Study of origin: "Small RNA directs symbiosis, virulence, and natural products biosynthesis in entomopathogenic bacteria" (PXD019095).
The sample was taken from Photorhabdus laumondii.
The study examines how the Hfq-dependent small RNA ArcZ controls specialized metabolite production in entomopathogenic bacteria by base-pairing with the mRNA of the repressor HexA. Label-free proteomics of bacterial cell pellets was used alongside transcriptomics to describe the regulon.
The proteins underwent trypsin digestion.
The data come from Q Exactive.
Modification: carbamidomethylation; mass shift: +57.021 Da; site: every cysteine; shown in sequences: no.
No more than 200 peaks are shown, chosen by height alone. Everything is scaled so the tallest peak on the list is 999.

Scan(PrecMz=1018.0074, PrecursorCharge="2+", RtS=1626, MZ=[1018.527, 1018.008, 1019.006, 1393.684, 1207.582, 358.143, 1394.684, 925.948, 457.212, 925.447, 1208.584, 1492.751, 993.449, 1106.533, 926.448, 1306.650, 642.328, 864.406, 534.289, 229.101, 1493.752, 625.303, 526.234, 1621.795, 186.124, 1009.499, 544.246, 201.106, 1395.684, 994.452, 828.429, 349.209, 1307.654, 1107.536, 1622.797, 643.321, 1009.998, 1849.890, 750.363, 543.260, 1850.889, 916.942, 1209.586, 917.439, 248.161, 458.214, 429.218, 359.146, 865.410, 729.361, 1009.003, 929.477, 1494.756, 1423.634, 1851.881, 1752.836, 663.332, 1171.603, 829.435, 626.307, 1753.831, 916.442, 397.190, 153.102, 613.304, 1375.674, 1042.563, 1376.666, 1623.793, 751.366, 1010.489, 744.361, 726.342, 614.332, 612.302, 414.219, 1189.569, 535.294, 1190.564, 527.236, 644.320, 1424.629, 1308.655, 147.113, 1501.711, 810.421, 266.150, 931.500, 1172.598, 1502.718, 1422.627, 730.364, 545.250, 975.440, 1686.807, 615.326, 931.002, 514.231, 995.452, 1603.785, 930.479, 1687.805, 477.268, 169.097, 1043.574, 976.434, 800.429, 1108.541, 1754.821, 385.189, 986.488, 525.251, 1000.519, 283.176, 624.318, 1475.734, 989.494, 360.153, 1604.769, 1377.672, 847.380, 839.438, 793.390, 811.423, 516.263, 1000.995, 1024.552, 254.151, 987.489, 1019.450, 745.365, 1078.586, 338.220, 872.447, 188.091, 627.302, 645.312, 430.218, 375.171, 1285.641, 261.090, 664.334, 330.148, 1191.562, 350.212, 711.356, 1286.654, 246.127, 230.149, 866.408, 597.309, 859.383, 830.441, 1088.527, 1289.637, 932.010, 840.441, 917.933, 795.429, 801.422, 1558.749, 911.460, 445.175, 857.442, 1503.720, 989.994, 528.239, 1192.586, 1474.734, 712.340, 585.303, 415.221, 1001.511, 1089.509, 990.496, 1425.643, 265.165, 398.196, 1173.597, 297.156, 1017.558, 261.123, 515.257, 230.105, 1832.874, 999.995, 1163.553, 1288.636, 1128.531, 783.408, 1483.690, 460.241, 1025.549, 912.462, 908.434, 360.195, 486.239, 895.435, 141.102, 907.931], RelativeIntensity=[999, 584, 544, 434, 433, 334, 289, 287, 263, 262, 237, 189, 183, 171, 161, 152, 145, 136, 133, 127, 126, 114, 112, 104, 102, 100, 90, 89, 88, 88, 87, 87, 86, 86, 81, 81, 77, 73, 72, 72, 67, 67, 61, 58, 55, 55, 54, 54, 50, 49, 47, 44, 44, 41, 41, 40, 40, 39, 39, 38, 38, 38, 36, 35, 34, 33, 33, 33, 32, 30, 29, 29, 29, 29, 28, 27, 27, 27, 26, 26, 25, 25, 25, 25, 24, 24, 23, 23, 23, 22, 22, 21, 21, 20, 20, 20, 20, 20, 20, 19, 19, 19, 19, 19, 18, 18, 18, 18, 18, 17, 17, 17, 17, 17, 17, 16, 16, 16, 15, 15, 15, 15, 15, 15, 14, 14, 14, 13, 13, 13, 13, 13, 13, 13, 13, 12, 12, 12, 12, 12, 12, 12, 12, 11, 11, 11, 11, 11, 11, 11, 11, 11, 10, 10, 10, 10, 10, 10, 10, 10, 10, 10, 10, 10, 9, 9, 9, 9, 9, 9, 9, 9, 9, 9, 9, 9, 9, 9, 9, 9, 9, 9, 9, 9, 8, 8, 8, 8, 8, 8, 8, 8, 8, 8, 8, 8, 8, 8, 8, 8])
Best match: GKPMEVSVTLENSEGQTTK
Match probability: 0.99
Other candidates: none
Modified residues: none | Calculated monoisotopic mass: 2033.9939 Da | Share of listed intensity explained: 87% | Protein match: peptidase Do (GPY51_09035, A0A6L9JHY0) | Residues: 352-370 | Species: Photorhabdus laumondii | Observed mass: 2034.000 Da
Ion assignments:
147.113,y1
248.161,y2
349.209,y3
477.268,y4
534.289,y5
663.332,y6
750.363,y7
864.406,y8
993.449,y9
1106.533,y10
1207.582,y11
1306.650,y12
1393.684,y13
1492.751,y14
1621.795,y15
1752.836,y16
1849.890,y17
925.447,y17(2+)
989.494,y18(2+)
186.124,b2
283.176,b3
414.219,b4
543.260,b5
642.328,b6
729.361,b7
828.429,b8
929.477,b9
1042.563,b10
1171.603,b11
1285.641,b12
643.321,b12(2+)
1501.711,b14
1558.749,b15
1686.807,b16
230.149,y2-18
460.241,y4-17
847.380,y8-17
975.440,y9-18
1088.527,y10-18
1089.509,y10-17
1189.569,y11-18
1288.636,y12-18
1375.674,y13-18
1474.734,y14-18
1475.734,y14-17
1603.785,y15-18
1604.769,y15-17
1832.874,y17-17
916.442,y17-18(2+)
916.942,y17-17(2+)
169.097,b2-17
265.165,b3-18
266.150,b3-17
397.190,b4-17
525.251,b5-18
526.234,b5-17
624.318,b6-18
625.303,b6-17
711.356,b7-18
712.340,b7-17
810.421,b8-18
911.460,b9-18
1024.552,b10-18
614.332,a6
800.429,a8
1009.003,prec-18(2+)
1009.499,prec-17(2+)
1018.008,prec(2+)
201.106,internal PM-28
229.101,internal PM
261.090,internal ME
358.143,internal PME
415.221,internal EVSV
457.212,internal PMEV
486.239,internal KPME
544.246,internal PMEVS
230.105,internal PM M+1
350.212,y3 M+1
359.146,internal PME M+1
360.153,internal PME M+2
398.196,b4-17 M+1
458.214,internal PMEV M+1
527.236,b5-17 M+1
528.239,b5-17 M+2
535.294,y5 M+1
545.250,internal PMEVS M+1
615.326,a6 M+1
626.307,b6-17 M+1
627.302,b6-17 M+2
664.334,y6 M+1
730.364,b7 M+1
751.366,y7 M+1
801.422,a8 M+1
811.423,b8-18 M+1
829.435,b8 M+1
830.441,b8 M+2
865.410,y8 M+1
866.408,y8 M+2
912.462,b9-18 M+1
917.439,y17-17(2+) M+1
917.933,y17-17(2+) M+2
925.948,y17(2+) M+1
926.448,y17(2+) M+2
930.479,b9 M+1
976.434,y9-18 M+1
989.994,y18(2+) M+1
990.496,y18(2+) M+2
994.452,y9 M+1
995.452,y9 M+2
1009.998,prec-17(2+) M+1
1010.489,prec-17(2+) M+2
1018.527,prec(2+) M+1
1025.549,b10-18 M+1
1043.574,b10 M+1
1107.536,y10 M+1
1108.541,y10 M+2
1172.598,b11 M+1
1173.597,b11 M+2
1190.564,y11-18 M+1
1191.562,y11-18 M+2
1208.584,y11 M+1
1209.586,y11 M+2
1286.654,b12 M+1
1289.637,y12-18 M+1
1307.654,y12 M+1
1308.655,y12 M+2
1376.666,y13-18 M+1
1377.672,y13-18 M+2
1394.684,y13 M+1
1395.684,y13 M+2
1493.752,y14 M+1
1494.756,y14 M+2
1502.718,b14 M+1
1503.720,b14 M+2
1622.797,y15 M+1
1623.793,y15 M+2
1687.805,b16 M+1
1753.831,y16 M+1
1754.821,y16 M+2
1850.889,y17 M+1
1851.881,y17 M+2